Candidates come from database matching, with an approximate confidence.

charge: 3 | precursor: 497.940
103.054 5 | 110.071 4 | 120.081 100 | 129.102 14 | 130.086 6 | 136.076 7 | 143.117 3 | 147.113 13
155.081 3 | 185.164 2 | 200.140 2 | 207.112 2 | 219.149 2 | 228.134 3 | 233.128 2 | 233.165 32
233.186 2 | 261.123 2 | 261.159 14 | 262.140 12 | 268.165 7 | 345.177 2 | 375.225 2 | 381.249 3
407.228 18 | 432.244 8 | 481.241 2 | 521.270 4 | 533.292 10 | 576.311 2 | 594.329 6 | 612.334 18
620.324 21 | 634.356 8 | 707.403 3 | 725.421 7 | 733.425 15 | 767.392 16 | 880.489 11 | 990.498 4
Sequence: KSEPGLLFSTGLDK, very high, 99%
Chemical formula: C67H110N16O22
Explained intensity: 76%
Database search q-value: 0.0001
Measured neutral mass: 1490.798 Da
Residues whose order the peaks leave open: K1-E3, P4-L6
Assignments: {"120.081": "imm F", "233.165": "internal-LF-CO", "620.324": "y6", "612.334": "b6", "767.392": "y7", "129.102": "y1-H2O", "261.159": "internal-LF", "147.113": "y1", "262.140": "y2", "533.292": "y5", "432.244": "y4", "268.165": "internal-PGL", "725.421": "b7", "130.086": "y1-NH3", "594.329": "b6-H2O", "155.081": "internal-PG", "381.249": "internal-PGLL", "707.403": "b7-H2O", "345.177": "b3", "481.241": "b5-H2O", "375.225": "y3"}

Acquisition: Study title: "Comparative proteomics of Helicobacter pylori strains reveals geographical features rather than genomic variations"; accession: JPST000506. Experimental condition: organism: Helicobacter pylori. Proteins were proteolysed with trypsin.